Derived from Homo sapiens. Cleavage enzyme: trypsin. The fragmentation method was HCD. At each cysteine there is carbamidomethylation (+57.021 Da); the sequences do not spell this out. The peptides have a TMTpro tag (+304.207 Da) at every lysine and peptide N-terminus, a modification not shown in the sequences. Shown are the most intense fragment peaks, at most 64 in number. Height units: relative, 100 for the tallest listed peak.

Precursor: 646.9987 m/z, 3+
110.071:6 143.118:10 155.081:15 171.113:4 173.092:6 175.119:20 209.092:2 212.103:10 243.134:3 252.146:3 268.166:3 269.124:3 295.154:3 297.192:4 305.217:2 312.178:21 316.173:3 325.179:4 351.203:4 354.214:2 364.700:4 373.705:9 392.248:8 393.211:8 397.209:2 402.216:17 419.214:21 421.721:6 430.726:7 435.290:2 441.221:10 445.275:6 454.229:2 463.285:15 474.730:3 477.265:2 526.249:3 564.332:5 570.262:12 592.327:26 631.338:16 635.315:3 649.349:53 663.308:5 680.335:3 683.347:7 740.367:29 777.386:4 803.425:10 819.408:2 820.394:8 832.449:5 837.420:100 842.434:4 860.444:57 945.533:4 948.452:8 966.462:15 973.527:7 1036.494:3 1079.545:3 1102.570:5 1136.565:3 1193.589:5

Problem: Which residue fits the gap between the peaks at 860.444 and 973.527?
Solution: For a gap of 113.083, the match is leucine or isoleucine (L/I), with residue mass 113.084.

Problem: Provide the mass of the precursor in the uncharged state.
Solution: (m/z − 1.00728) × 3 = 1937.974 Da.

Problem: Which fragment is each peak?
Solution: 110.071 is immonium H | 143.118 is GL-CO internal | 155.081 is GP internal | 171.113 is GL internal | 175.119 is y1 | 212.103 is GPG internal | 243.134 is LE internal | 268.166 is PGL internal | 269.124 is GPGG internal | 295.154 is y2-NH3 | 305.217 is intact tag | 312.178 is y2 | 392.248 is b1 | 397.209 is GLEP internal | 419.214 is y7 2+ | 435.290 is a2 | 441.221 is y3 | 445.275 is b2-H2O | 454.229 is PGGLE internal | 463.285 is b2 | 474.730 is y8-H2O 2+ | 526.249 is PGLEE internal | 564.332 is a3 | 570.262 is y4 | 592.327 is b3 | 631.338 is b4-H2O | 649.349 is b4 | 663.308 is PGLEEH internal | 683.347 is y5 | 740.367 is y6 | 803.425 is b6 | 819.408 is y7-H2O | 820.394 is y7-NH3 | 832.449 is a7 | 837.420 is y7 | 842.434 is b7-H2O | 860.444 is b7 | 945.533 is a8 | 948.452 is y8-H2O | 966.462 is y8 | 973.527 is b8 | 1079.545 is y9 | 1102.570 is b9 | 1136.565 is y10 | 1193.589 is y11

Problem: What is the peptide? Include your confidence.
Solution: SAEGPGGLEPGLEEHR
How sure: secure, 99%

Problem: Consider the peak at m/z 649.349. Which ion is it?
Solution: At m/z 649.349 the ion is b4, which denotes the first 4 residues (SAEG), charge 1+.

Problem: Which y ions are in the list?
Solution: y1, y2, y3, y4, y5, y6, y7, y8, y9, y10 and y11.